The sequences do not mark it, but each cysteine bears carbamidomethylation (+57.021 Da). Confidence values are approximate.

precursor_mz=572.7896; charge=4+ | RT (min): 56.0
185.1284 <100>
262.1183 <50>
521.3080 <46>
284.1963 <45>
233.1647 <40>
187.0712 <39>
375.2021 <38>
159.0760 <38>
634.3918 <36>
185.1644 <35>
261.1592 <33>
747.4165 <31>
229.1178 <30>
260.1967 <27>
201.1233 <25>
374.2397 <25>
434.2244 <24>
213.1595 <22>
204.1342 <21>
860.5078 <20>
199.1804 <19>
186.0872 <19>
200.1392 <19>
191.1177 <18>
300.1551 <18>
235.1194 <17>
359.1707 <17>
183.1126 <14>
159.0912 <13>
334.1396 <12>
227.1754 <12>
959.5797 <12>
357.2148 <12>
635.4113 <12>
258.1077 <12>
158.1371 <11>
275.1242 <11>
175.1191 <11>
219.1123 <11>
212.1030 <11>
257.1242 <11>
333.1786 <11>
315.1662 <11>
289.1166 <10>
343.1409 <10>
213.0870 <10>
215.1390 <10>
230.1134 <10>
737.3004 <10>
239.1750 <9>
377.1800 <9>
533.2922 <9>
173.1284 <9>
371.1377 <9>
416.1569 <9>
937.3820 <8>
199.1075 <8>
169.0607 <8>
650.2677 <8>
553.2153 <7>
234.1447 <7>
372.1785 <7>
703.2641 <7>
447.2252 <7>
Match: AN(+0.98)AFLSPHHYDSEAILFNIK
Certainty: 60%
Alternative assignments: something unlisted, 40%
Precursor neutral mass: 2287.129 Da
Matched peaks: 159.08 a2; 169.06 b2-H2O; 187.07 b2; 230.11 a3; 258.11 b3; 260.20 y2; 261.16 y4²⁺; 334.14 N(+0.98)AF internal; 357.21 y3-NH3; 372.18 PHH internal; 374.24 y3; 375.20 LFN internal; 416.16 HYD internal; 447.23 N(+0.98)AFL internal; 521.31 y4; 553.22 HHYD internal; 634.39 y5; 650.27 PHHYD internal; 737.30 PHHYDS internal

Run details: Digest: trypsin. The technique used to fragment the peptides was HCD.